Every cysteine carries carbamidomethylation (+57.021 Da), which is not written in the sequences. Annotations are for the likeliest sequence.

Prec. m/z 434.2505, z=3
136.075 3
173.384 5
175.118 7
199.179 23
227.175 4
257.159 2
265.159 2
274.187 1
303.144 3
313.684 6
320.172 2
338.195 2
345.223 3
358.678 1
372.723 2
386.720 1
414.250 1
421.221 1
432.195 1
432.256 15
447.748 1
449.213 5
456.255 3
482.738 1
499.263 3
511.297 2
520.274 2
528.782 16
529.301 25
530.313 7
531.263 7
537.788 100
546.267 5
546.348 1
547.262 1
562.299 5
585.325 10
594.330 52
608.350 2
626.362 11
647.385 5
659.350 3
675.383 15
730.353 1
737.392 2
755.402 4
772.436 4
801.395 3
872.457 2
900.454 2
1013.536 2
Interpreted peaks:
* 175.118 = y1
* 274.187 = y2
* 345.223 = y3
* 432.256 = y4
* 265.159 = y5++
* 626.362 = y6
* 313.684 = y6++
* 755.402 = y7
* 456.255 = y8++
* 537.788 = y9++
* 594.330 = y10++
* 227.175 = b2
* 675.383 = b5
* 338.195 = b5++
* 772.436 = b6
* 386.720 = b6++
* 257.159 = y2-NH3
* 414.250 = y4-H2O
* 511.297 = y5-H2O
* 608.350 = y6-H2O
* 737.392 = y7-H2O
* 447.748 = y8-NH3++
* 528.782 = y9-H2O++
* 585.325 = y10-H2O++
* 199.179 = a2
* 647.385 = a5
* 320.172 = internal-YR
* 449.213 = internal-YRE
* 546.267 = internal-YREP
* 562.299 = internal-LYRE
* 136.075 = imm Y
Top hit: LLYREPPSAVR
ID confidence: almost certain, 99%
PTMs: none
Formula: C59H97N17O16
Calculated monoisotopic mass: 1299.7299 Da
Precursor mass error: -0.2 ppm
Explained intensity: 81%
Bonds covered: 10 of 10
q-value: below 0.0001
Observed mass: 1299.730 Da

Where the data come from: This sample is of Ferrimicrobium acidiphilum DSM 19497 origin. The sample: strain: DSM 19497; material: cells. Peptides were generated by digestion with trypsin. Setup: Orbitrap Fusion, HCD.